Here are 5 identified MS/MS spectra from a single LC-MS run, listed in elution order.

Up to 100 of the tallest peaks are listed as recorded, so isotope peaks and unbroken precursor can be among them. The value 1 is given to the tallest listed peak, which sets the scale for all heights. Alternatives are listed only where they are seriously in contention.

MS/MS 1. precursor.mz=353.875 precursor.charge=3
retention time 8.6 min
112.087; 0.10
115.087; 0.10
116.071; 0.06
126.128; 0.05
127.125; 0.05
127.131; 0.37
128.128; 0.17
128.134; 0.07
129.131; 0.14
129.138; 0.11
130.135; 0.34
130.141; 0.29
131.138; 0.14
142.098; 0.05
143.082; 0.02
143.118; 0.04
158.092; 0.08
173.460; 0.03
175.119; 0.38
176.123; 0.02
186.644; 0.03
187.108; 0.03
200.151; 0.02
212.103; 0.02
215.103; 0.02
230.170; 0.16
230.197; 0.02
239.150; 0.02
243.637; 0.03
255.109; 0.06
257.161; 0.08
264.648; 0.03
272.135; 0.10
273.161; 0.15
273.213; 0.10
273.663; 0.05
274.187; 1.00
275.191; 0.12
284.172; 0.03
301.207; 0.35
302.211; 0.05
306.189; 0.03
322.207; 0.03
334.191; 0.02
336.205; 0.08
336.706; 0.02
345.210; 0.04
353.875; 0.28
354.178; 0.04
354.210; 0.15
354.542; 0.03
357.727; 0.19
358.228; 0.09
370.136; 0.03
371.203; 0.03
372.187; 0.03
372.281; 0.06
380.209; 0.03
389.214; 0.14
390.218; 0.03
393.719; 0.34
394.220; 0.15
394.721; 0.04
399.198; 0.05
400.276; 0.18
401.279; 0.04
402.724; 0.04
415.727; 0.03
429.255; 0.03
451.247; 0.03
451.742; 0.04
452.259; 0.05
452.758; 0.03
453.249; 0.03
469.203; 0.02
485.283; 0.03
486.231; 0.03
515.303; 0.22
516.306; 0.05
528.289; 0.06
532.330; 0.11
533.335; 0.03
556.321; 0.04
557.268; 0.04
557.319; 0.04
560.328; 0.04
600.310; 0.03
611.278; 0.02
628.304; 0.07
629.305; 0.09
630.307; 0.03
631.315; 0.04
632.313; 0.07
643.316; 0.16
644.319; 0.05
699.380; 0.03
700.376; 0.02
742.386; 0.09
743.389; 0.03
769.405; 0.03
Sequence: (+229.16)-AVDRDVR (99%)
Marked peaks:
y1	175.12
y2	274.19
y3	389.21
y4++	273.16
y6++	380.21
b1	301.21
b2	400.28
b3	515.30
b4++	336.21
b5++	393.72
y1-NH3	158.09
y2-NH3	257.16
y3-H2O	371.20
y3-NH3	372.19
y4-NH3	528.29
y4-NH3++	264.65
y5-NH3	643.32
y6-NH3	742.39
b5-NH3	769.41
a1	273.21
a2	372.28
precursor+++	353.88
int(VD-CO)	187.11
int(VD)	215.10
int(DR)	272.14
int(VDRD)	486.23
imm R-NH3	112.09
tag ion	230.17
tag reporter	126.13
tag reporter	127.13
tag reporter	127.13
tag reporter	128.13
tag reporter	128.13
tag reporter	129.13
tag reporter	129.14
tag reporter	130.14
tag reporter	130.14
tag reporter	131.14
y1 13C	176.12
y4++ 13C	273.66
y2 13C	275.19
b1 13C	302.21
b4++ 13C	336.71
precursor+++ 13C	354.21
precursor+++ 13C2	354.54
y3 13C	390.22
b5++ 13C	394.22
b5++ 13C2	394.72
b2 13C	401.28
b3 13C	516.31
y5-NH3 13C	644.32
y6-NH3 13C	743.39

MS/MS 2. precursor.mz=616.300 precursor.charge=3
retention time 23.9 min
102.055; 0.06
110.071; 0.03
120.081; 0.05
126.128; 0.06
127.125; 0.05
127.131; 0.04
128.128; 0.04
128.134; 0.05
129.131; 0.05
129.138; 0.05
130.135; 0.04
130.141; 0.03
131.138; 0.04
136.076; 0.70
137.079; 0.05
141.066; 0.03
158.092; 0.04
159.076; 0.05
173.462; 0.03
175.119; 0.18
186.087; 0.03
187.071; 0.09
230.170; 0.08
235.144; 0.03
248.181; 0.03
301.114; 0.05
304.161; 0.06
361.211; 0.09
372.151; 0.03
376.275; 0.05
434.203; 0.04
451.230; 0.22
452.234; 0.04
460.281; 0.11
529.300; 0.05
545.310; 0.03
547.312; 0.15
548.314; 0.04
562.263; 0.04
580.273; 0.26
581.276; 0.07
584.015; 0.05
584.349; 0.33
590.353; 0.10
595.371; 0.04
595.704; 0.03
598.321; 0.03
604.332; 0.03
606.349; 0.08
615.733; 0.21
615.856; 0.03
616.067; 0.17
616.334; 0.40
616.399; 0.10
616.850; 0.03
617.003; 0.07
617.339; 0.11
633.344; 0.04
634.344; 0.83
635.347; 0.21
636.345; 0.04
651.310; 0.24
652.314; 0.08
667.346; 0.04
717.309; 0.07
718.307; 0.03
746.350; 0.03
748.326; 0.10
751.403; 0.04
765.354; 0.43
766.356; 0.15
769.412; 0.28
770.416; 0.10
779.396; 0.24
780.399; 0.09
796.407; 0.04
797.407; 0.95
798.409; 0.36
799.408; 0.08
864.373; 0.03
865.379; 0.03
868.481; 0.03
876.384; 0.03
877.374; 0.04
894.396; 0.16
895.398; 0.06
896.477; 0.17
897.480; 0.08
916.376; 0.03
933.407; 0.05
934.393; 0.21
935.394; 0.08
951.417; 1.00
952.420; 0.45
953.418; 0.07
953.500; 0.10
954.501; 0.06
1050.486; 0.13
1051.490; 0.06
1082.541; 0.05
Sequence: (+229.16)-MVSSYVGENAEFER (99%)
Marked peaks:
y1	175.12
y2	304.16
y3	451.23
y4	580.27
y5	651.31
y6	765.35
y7	894.40
y8	951.42
y9	1050.49
b1	361.21
b2	460.28
b3	547.31
b4	634.34
b5	797.41
b6	896.48
b7	953.50
b8	1082.54
y1-NH3	158.09
y3-NH3	434.20
y4-H2O	562.26
y6-NH3	748.33
y7-H2O	876.38
y7-NH3	877.37
y8-H2O	933.41
y8-NH3	934.39
b3-H2O	529.30
b5-H2O	779.40
a4	606.35
a5	769.41
a6	868.48
int(GE-CO)	159.08
int(NA)	186.09
int(GE)	187.07
int(GEN)	301.11
int(GENA)	372.15
imm E	102.06
imm F	120.08
imm Y	136.08
tag ion	230.17
tag reporter	126.13
tag reporter	127.13
tag reporter	127.13
tag reporter	128.13
tag reporter	128.13
tag reporter	129.13
tag reporter	129.14
tag reporter	130.14
tag reporter	130.14
tag reporter	131.14
imm Y 13C	137.08
y3 13C	452.23
b3 13C	548.31
y4 13C	581.28
b4 13C	635.35
b4 13C2	636.35
y5 13C	652.31
y6 13C	766.36
a5 13C	770.42
b5-H2O 13C	780.40
b5 13C	798.41
b5 13C2	799.41
y7 13C	895.40
b6 13C	897.48
y8-NH3 13C	935.39
y8 13C	952.42
y8 13C2	953.42
b7 13C	954.50
y9 13C	1051.49

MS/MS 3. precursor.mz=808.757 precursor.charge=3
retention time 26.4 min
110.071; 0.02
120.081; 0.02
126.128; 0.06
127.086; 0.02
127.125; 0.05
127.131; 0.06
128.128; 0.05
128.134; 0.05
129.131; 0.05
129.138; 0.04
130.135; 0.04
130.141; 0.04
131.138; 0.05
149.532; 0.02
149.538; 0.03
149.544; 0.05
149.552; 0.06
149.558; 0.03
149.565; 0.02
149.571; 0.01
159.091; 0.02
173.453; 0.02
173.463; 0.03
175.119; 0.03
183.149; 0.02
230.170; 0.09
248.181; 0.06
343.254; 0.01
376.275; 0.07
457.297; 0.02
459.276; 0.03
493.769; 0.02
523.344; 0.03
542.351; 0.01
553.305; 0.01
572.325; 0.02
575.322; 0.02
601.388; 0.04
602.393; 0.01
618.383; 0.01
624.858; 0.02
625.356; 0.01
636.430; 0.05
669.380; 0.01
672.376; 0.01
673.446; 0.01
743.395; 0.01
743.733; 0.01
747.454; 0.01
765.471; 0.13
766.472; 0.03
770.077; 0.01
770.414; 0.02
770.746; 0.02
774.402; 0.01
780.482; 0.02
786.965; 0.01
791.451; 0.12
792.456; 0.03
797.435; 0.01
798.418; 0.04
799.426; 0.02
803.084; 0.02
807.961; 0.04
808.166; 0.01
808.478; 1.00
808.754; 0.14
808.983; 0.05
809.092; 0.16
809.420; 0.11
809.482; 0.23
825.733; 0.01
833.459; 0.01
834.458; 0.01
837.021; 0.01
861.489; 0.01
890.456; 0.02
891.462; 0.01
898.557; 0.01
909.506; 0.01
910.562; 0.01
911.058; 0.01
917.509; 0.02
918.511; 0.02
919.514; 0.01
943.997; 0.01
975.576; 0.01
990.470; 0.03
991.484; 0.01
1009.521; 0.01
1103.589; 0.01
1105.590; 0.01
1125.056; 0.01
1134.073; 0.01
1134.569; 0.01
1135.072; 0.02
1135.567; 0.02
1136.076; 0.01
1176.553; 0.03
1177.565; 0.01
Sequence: (+229.16)-TK(+229.16)NDMTVWSEEVEIER (90%)
Marked peaks:
y1	175.12
y6	774.40
y8	990.47
y9	1176.55
b4++	459.28
b6++	575.32
b7++	624.86
b11++	890.46
precursor-NH3+++	803.08
precursor+++	808.75
imm W	159.09
tag ion	230.17
tag reporter	126.13
tag reporter	127.13
tag reporter	127.13
tag reporter	128.13
tag reporter	128.13
tag reporter	129.13
tag reporter	129.14
tag reporter	130.14
tag reporter	130.14
tag reporter	131.14
b7++ 13C	625.36
precursor+++ 13C	809.09
precursor+++ 13C2	809.42
y9 13C	1177.57

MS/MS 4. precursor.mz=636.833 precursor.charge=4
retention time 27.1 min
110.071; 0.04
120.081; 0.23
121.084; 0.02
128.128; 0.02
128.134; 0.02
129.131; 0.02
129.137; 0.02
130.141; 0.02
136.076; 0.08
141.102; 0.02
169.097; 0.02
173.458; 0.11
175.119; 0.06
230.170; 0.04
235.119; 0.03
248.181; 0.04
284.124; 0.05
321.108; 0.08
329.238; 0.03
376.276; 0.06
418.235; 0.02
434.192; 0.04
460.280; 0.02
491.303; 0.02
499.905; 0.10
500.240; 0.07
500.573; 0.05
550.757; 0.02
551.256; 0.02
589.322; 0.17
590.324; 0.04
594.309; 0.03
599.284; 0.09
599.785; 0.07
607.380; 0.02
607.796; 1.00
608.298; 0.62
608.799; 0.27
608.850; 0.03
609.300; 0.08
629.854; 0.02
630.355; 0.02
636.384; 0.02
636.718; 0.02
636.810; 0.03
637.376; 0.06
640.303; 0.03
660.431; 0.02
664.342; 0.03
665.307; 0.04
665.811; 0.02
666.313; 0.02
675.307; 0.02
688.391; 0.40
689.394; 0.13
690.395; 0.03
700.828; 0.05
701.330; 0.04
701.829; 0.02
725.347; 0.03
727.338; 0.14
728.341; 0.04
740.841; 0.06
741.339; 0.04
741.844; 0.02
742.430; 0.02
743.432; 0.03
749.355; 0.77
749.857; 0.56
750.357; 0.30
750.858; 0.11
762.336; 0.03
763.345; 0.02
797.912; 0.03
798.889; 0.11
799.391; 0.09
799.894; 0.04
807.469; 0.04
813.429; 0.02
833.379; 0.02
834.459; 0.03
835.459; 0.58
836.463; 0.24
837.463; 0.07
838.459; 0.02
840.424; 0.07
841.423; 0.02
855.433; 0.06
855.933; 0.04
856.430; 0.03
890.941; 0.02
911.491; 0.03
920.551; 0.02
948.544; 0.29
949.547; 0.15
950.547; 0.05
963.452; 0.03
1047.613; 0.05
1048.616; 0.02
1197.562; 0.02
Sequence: (+229.16)-VMEVFLVPADPHC(+57.02)RPTQYR (99%)
Marked peaks:
y1	175.12
y5	664.34
y9++	607.80
y10++	665.31
y11++	700.83
y12++	749.36
y12+++	499.91
y13++	798.89
y14++	855.43
b1	329.24
b2	460.28
b3	589.32
b4	688.39
b5	835.46
b6	948.54
b7	1047.61
y7-NH3	963.45
y8-NH3++	550.76
y9-NH3	1197.56
y9-NH3++	599.28
y12-NH3++	740.84
a5	807.47
a6	920.55
int(PA-CO)	141.10
int(PA)	169.10
int(PH)	235.12
int(PAD)	284.12
imm H	110.07
imm F	120.08
imm Y	136.08
tag ion	230.17
tag reporter	128.13
tag reporter	128.13
tag reporter	129.13
tag reporter	129.14
tag reporter	130.14
imm F 13C	121.08
y12+++ 13C	500.24
y12+++ 13C2	500.57
y8-NH3++ 13C	551.26
b3 13C	590.32
y9-NH3++ 13C	599.79
y9++ 13C	608.30
y9++ 13C2	608.80
y9++ 13C3	609.30
y10++ 13C	665.81
y10++ 13C2	666.31
b4 13C	689.39
b4 13C2	690.40
y11++ 13C	701.33
y11++ 13C2	701.83
y12-NH3++ 13C	741.34
y12-NH3++ 13C2	741.84
y12++ 13C	749.86
y12++ 13C2	750.36
y12++ 13C3	750.86
y13++ 13C	799.39
y13++ 13C2	799.89
b5 13C	836.46
b5 13C2	837.46
b5 13C3	838.46
y14++ 13C	855.93
y14++ 13C2	856.43
b6 13C	949.55
b6 13C2	950.55
b7 13C	1048.62

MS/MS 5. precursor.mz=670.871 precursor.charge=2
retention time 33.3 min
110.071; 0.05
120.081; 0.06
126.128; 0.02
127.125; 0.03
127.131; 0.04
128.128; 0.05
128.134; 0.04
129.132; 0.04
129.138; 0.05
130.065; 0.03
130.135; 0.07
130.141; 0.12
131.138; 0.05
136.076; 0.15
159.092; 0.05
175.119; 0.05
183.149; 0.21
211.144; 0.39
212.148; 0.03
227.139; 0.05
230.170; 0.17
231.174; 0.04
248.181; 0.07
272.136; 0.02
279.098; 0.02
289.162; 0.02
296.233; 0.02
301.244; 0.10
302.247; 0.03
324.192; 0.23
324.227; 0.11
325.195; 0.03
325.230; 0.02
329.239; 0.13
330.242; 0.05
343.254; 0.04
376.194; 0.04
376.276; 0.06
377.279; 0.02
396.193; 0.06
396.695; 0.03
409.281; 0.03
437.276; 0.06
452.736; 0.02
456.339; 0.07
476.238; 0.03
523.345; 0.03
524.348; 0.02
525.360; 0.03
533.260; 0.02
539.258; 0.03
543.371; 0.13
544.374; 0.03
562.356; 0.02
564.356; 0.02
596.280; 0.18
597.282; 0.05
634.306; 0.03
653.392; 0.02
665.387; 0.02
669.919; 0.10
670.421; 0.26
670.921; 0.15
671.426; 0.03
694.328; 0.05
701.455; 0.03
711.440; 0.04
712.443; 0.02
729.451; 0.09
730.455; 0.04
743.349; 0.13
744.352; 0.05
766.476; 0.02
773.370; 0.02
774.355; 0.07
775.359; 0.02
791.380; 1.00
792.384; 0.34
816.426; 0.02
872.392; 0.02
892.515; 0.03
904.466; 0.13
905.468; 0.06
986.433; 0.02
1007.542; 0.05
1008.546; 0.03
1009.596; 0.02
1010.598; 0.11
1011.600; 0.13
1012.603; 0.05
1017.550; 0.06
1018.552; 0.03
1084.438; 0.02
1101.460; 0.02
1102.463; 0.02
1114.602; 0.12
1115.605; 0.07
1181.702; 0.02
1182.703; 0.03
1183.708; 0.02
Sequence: (+42.01)-ALPLLPGNSFNR (95%)
Marked peaks:
y1	175.12
y2	289.16
y6	694.33
y7	791.38
y7++	396.19
y8	904.47
y8++	452.74
y9	1017.55
y10	1114.60
b2	227.14
b3	324.19
b4	437.28
y2-NH3	272.14
y7-H2O	773.37
y7-NH3	774.36
a4	409.28
int(LPL)	324.23
imm F	120.08
tag reporter	126.13
tag reporter	127.13
tag reporter	127.13
tag reporter	128.13
tag reporter	128.13
tag reporter	129.13
tag reporter	129.14
tag reporter	130.14
tag reporter	130.14
tag reporter	131.14
b3 13C	325.20
int(LPL) 13C	325.23
y7++ 13C	396.70
y7-NH3 13C	775.36
y7 13C	792.38
y8 13C	905.47
y9 13C	1018.55
y10 13C	1115.61

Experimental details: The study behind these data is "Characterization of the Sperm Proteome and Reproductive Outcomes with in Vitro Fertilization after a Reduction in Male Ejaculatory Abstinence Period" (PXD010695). Material from Homo sapiens was analysed. Sample conditions: material: sperm from semen; clinical group: normal. Digestion of the proteins employed trypsin. MS instrument: Orbitrap Fusion | fragmentation: HCD.